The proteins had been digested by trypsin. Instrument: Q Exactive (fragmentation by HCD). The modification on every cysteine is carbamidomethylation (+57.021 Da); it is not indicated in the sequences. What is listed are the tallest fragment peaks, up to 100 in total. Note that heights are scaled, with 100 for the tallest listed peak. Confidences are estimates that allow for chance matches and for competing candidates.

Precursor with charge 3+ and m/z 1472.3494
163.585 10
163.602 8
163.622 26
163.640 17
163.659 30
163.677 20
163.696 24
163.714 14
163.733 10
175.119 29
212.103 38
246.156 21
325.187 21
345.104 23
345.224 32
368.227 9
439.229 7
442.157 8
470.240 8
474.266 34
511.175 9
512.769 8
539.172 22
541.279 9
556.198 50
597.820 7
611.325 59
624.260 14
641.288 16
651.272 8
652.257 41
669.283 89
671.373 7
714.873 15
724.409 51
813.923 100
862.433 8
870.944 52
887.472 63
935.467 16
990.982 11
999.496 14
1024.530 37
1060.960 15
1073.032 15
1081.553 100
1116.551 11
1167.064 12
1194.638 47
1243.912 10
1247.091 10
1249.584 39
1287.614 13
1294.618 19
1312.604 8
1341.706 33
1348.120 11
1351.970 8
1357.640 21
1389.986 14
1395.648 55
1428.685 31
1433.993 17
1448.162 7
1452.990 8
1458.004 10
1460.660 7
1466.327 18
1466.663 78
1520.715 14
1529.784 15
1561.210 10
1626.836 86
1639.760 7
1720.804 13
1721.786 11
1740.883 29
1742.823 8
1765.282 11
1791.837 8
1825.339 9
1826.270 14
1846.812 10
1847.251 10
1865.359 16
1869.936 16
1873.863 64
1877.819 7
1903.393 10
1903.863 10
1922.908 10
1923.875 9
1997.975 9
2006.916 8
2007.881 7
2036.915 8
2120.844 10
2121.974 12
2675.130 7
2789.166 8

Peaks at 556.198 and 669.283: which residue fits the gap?
The gap amounts to 113.085; the matching residue is leucine or isoleucine (L/I) at residue mass 113.084.

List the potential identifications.
1) DDNPNLPPFQRPEAEAMCTSFQENPTSFLGHYLHEVAR, probability 99%

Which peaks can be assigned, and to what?
y14^2	813.923
y9	1081.553
b6	669.283
y14	1626.836
p-17^3	1466.663
y32^2	1873.863
y7	887.472
y5	611.325
y15^2	870.944
y6	724.409
b5	556.198
y10	1194.638
b6-17	652.257
int. NP	212.103
y8	1024.530
y4	474.266
y11	1341.706
y3	345.224
y15	1740.883
y1	175.119
b3	345.104
b5-17	539.172
y2	246.156
y35^3	1357.640
int. PNL	325.187
b11	1294.618
y37^3	1433.993
a6	641.288
y16^2	935.467
y32-17^2	1865.359
y16	1869.936
y13	1529.784
y18^2	1073.032
y12^2	714.873
y17^2	999.496
b13	1520.715
b15	1720.804
y20^2	1167.064
y23^2	1348.120
y17-17^2	990.982
y19^2	1116.551
y27^2	1561.210
y21^2	1247.091
y9^2	541.279
y31^2	1825.339
y17	1997.975
int. PPFQ	470.240
b6-18	651.272
y22^2	1312.604
b4	442.157
y8^2	512.769
y15-17^2	862.433
b16	1791.837
y10^2	597.820
y25^2	1448.162
int. NPNL	439.229
b23	2675.130